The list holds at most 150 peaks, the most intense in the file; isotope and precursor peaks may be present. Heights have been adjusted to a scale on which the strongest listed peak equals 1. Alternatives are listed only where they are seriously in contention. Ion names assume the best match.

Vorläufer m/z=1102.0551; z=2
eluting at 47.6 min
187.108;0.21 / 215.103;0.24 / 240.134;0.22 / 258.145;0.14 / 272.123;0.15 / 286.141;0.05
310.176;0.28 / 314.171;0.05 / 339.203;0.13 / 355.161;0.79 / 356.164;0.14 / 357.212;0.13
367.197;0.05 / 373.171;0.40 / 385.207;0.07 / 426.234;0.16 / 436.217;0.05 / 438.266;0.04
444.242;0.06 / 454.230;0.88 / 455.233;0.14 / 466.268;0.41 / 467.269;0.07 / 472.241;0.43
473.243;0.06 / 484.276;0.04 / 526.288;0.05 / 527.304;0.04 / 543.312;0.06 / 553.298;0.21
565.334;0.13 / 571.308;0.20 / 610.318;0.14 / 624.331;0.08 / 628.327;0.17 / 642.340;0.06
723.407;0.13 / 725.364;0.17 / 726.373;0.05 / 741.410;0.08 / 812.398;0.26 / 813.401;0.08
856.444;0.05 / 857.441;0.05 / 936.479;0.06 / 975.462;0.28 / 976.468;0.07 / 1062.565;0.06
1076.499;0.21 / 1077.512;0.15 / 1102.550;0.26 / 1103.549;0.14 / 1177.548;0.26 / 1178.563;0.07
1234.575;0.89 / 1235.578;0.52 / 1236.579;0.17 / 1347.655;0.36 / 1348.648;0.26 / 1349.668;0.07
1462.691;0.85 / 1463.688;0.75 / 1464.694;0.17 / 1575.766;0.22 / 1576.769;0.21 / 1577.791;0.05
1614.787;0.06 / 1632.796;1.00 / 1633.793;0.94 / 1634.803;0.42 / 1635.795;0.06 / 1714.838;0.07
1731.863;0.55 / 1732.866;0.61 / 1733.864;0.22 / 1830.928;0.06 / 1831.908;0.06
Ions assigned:
310.176,y2
466.268,y4
565.334,y5
725.364,y6
812.398,y7
975.462,y8
1076.499,y9
1177.548,y10
1234.575,y11
1347.655,y12
1462.691,y13
1575.766,y14
1632.796,y15
1731.863,y16
1830.928,y17
215.103,b2
272.123,b3
373.171,b4
472.241,b5
571.308,b6
628.327,b7
741.410,b8
856.444,b9
1614.787,y15-H2O
1714.838,y16-NH3
857.441,y16-H2O^2+
355.161,b4-H2O
454.230,b5-H2O
553.298,b6-H2O
610.318,b7-H2O
723.407,b8-H2O
187.108,a2
444.242,a5
543.312,a6
240.134,internal VGT-H2O
258.145,internal VGT
286.141,internal GID
357.212,internal VGTV
385.207,internal VGID
356.164,b4-H2O isotope
455.233,b5-H2O isotope
467.269,y4 isotope
473.243,b5 isotope
726.373,y6 isotope
813.401,y7 isotope
976.468,y8 isotope
1077.512,y9 isotope
1235.578,y11 isotope
1236.579,y11 2nd isotope
1348.648,y12 isotope
1463.688,y13 isotope
1464.694,y13 2nd isotope
1576.769,y14 isotope
1633.793,y15 isotope
1634.803,y15 2nd isotope
1635.795,y15 3rd isotope
1732.866,y16 isotope
1733.864,y16 2nd isotope
Suggested sequence: DVGTVVGIDLGTTYSC(+57.02)VGVYK (confidence 99%)
PTMs: carbamidomethylation on C16
Chemical formula: C97H155N23O33S
Calculated monoisotopic mass: 2202.0878 Da
Precursor error: +3.5 ppm
Backbone bonds with an ion: 17 of 20
Source protein: Endoplasmic reticulum chaperone BIP (NEZAVI_LOCUS11032, A0A9P0HHD9)
Protein positions: 25-45
Taxon: Nezara viridula
Order not shown by the fragments: D1-V2, G18-V19, Y20-K21

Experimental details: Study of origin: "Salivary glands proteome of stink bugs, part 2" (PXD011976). The material is from Nezara viridula. Digestion protease: trypsin. The instrument used was Q Exactive Plus.